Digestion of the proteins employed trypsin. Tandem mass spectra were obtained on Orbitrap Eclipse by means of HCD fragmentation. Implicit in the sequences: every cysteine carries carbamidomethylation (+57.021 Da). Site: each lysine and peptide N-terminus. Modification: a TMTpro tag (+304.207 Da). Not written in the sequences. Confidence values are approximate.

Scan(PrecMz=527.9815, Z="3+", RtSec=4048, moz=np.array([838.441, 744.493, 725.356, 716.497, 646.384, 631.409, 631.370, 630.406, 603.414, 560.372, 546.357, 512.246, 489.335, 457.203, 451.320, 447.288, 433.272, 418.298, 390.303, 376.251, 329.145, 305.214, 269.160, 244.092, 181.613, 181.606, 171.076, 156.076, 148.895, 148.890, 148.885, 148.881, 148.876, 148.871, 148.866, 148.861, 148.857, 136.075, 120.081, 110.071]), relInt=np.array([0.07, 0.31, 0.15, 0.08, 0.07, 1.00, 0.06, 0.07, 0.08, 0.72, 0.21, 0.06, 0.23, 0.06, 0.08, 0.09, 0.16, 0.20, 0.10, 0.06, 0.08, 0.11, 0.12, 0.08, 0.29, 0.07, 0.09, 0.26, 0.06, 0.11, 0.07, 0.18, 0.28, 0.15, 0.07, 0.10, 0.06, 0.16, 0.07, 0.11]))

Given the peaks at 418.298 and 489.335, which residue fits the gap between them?
The match is alanine (A): gap 71.037, residue mass 71.037.

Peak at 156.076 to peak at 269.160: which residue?
The separation is 113.084, consistent with leucine or isoleucine (L/I) at residue mass 113.084.

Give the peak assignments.
156.08 y1, 269.16 y2, 512.25 y4, 725.36 y7, 838.44 y8, 418.30 b1, 489.34 b2, 560.37 b3, 631.41 b4, 744.49 b5, 390.30 a1, 603.41 a4, 716.50 a5, 244.09 int DQ, 329.15 int GGVD, 110.07 H immonium, 305.21 cleaved tag

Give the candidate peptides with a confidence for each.
LAAAILGGVDQIH
Posterior probability: 99%